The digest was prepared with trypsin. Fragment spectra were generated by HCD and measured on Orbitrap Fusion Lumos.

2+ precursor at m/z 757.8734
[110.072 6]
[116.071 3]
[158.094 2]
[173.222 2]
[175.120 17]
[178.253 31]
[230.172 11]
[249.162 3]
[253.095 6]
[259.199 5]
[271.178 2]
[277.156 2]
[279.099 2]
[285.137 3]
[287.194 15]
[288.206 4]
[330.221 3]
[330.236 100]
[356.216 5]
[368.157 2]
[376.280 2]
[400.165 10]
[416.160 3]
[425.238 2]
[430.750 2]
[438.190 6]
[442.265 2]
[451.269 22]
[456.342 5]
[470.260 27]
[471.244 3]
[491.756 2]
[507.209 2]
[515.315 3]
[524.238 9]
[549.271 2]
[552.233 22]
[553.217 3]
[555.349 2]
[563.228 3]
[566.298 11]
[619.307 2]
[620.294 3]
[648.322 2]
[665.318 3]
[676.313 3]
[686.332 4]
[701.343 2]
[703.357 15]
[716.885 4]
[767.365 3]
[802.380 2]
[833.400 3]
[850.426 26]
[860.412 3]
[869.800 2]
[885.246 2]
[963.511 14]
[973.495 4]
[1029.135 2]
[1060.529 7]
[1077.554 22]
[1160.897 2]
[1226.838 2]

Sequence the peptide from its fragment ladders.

Precursor m/z 757.8734, charge 2+, neutral mass 1513.732 Da.

The y ladder begins at 19.018 (water plus a proton) and is read from the C-terminus:
y1 175.120: +156.102 = R
y2 288.206: +113.086 = L/I
y3 451.269: +163.063 = Y
y4 566.298: +115.029 = D
y5 703.357: +137.059 = H
y6 850.426: +147.069 = F
y7 963.511: +113.085 = L/I
y8 1077.554: +114.043 = N
Gap from the last y ion to MH+: 437.19 = a gap (residues unknown)

From a start of one proton (1.007), the b ions read from the N-terminal end:
b1 287.194: +286.187 = G with the terminal +229.16
b2 438.190: +150.996 = C(+47.98)
b3 552.233: +114.043 = N
b4 665.318: +113.085 = L/I

The peptide assignment is (+229.16)-GC(+47.98)NIFHDYLR, for which the calculated mass is 1513.719 Da. The masses do not tell L from I, so that choice is not read from the ladders.

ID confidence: good, 90%
Peak assignments:
* 175.120 = y1
* 288.206 = y2
* 451.269 = y3
* 566.298 = y4
* 703.357 = y5
* 850.426 = y6
* 963.511 = y7
* 1077.554 = y8
* 287.194 = b1
* 438.190 = b2
* 552.233 = b3
* 665.318 = b4
* 158.094 = y1-NH3
* 271.178 = y2-NH3
* 549.271 = y4-NH3
* 686.332 = y5-NH3
* 833.400 = y6-NH3
* 1060.529 = y8-NH3
* 259.199 = a1
* 524.238 = a3
* 249.162 = YL-CO internal
* 253.095 = HD internal
* 277.156 = YL internal
* 279.099 = DY internal
* 285.137 = FH internal
* 400.165 = FHD internal
* 416.160 = HDY internal
* 563.228 = FHDY internal
* 110.072 = H immonium
* 230.172 = tag ion